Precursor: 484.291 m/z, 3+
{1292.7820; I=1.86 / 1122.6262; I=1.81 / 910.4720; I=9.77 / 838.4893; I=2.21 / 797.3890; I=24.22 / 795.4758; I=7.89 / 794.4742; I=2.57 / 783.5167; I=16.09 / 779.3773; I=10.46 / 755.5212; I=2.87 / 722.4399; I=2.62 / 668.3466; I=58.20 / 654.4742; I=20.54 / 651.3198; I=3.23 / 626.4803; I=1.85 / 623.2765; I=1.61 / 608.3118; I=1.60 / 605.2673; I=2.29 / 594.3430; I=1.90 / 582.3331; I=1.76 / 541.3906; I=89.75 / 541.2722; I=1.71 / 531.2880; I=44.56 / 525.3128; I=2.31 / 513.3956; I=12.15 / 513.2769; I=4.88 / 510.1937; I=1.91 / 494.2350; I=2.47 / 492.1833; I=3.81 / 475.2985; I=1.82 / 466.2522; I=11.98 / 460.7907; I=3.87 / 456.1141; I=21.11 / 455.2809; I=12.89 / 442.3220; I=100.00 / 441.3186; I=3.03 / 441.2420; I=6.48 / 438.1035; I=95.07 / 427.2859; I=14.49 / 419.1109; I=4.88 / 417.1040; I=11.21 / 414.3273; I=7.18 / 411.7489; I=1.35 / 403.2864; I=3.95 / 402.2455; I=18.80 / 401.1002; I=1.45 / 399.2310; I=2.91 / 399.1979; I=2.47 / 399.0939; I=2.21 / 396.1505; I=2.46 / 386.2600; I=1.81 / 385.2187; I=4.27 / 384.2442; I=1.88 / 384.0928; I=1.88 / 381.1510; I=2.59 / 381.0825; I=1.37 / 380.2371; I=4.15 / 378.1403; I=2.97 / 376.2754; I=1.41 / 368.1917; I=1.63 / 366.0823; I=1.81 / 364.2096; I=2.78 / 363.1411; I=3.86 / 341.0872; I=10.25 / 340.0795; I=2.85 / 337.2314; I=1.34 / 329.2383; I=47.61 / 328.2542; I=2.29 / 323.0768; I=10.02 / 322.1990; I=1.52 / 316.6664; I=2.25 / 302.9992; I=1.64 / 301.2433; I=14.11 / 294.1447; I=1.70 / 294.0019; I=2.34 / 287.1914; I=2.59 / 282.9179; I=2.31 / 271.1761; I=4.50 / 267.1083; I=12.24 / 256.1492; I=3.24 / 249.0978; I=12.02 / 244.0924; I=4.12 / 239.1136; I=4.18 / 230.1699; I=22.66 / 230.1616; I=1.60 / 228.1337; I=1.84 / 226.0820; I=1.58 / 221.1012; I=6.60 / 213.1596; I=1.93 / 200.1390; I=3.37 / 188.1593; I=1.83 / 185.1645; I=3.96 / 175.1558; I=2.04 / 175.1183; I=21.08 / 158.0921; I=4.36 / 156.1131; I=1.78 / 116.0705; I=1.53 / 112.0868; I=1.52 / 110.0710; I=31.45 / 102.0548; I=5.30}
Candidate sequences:
#1 [+229.1629]-VLVIEHENLR 0.99
PTMs: a TMT 6/10/11-plex tag on the N-terminus | Formula: C62[13C]4H112N17[15N]O18 | Explained intensity: 68% | Protein's organism: Mus musculus | Precursor neutral mass: 1449.851 Da | Stretches of unproven order: none
Fragment matches:
102.0548: E immonium
110.0710: H immonium
112.0868: R-NH3 immonium
158.0921: y1-NH3
175.1183: y1
185.1645: LV-CO internal
200.1390: NL-CO internal
213.1596: LV internal
226.0820: EN-H2O internal
228.1337: NL internal
230.1699: tag ion
239.1136: EH-CO internal
244.0924: EN internal
249.0978: EH-H2O internal
267.1083: EH internal
271.1761: y2-NH3
301.2433: a1
329.2383: b1
363.1411: HEN-H2O internal
378.1403: EHE-H2O internal
381.1510: HEN internal
385.2187: y3-NH3
396.1505: EHE internal
399.1979: y6++
402.2455: y3
414.3273: a2
442.3220: b2
460.7907: b6++
494.2350: HENL internal
510.1937: EHEN internal
513.2769: y4-H2O
513.3956: a3
525.3128: b7++
531.2880: y4
541.3906: b3
582.3331: b8++
626.4803: a4
651.3198: y5-NH3
654.4742: b4
668.3466: y5
755.5212: a5
779.3773: y6-H2O
783.5167: b5
797.3890: y6
910.4720: y7
1122.6262: y9

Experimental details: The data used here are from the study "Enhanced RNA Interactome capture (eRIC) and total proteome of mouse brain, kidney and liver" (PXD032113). The sample originates from Mus musculus. Digestion of the proteins employed trypsin. Instrument for these spectra: Orbitrap Fusion Lumos.